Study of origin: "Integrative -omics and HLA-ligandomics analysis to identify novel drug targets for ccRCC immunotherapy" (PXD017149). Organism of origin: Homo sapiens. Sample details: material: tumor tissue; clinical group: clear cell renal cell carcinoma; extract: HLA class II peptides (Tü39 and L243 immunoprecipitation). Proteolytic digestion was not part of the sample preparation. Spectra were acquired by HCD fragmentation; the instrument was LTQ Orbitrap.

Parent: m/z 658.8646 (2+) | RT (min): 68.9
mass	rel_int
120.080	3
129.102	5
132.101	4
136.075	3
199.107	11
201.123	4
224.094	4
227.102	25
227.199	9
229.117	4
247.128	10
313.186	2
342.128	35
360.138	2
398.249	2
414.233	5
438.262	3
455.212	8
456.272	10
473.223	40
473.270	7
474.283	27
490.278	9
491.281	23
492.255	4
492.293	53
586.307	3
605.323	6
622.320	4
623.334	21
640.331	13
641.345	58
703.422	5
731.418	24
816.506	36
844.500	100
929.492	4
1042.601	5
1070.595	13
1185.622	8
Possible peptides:
  IGARVYALPEDL | probable
Chemical formula: C60H97N15O18 | Theoretical neutral mass: 1315.7136 Da | Bond coverage: 5 of 11 | Residues the ladder does not order: I1-R4, V5-A7, P9-E10
Interpreted peaks:
- y1+, 132.101
- imm. Y, 136.075
- y2-H2O+, 229.117
- y2+, 247.128
- PED internal, 342.128
- b4+, 398.249
- y4-H2O+, 455.212
- y4+, 473.223
- ARVY internal, 490.278
- y5+, 586.307
- a7+, 703.422
- b7+, 731.418
- a8+, 816.506
- b8+, 844.500
- a10+, 1042.601
- b10+, 1070.595
- b11+, 1185.622